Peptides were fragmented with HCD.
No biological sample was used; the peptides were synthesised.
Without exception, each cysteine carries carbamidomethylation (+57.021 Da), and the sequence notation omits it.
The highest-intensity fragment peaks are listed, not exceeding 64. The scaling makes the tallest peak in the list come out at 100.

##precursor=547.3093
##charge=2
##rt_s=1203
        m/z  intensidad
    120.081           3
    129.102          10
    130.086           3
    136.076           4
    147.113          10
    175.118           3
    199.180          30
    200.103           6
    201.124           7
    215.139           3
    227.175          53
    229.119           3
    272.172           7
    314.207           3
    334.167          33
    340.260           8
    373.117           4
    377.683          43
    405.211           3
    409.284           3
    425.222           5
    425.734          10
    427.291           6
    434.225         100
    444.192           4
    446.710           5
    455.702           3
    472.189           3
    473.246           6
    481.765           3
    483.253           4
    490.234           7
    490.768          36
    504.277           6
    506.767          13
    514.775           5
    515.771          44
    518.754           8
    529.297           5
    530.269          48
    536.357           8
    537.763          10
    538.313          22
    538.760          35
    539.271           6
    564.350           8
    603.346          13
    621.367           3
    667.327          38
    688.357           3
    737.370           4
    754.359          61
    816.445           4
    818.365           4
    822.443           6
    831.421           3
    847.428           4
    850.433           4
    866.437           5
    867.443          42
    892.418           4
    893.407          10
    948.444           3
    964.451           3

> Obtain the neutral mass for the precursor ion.
The calculation (m/z − 1.00728) × 2 returns 1092.604 Da.

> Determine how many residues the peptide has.
10 residues.

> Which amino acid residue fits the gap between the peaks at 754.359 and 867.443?
The step is 113.084; leucine or isoleucine (L/I) has residue mass 113.084 and matches it.

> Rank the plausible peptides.
LLLSHGSNPR
Est. probability: 0.99

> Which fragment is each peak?
- 175.118: y1
- 272.172: y2
- 473.246: y4
- 530.269: y5
- 667.327: y6
- 334.167: y6(2+)
- 754.359: y7
- 377.683: y7(2+)
- 867.443: y8
- 434.225: y8(2+)
- 490.768: y9(2+)
- 227.175: b2
- 340.260: b3
- 427.291: b4
- 564.350: b5
- 621.367: b6
- 822.443: b8
- 425.222: y8-18(2+)
- 481.765: y9-18(2+)
- 409.284: b4-18
- 199.180: a2
- 536.357: a5
- 201.124: int. LS
- 314.207: int. LLS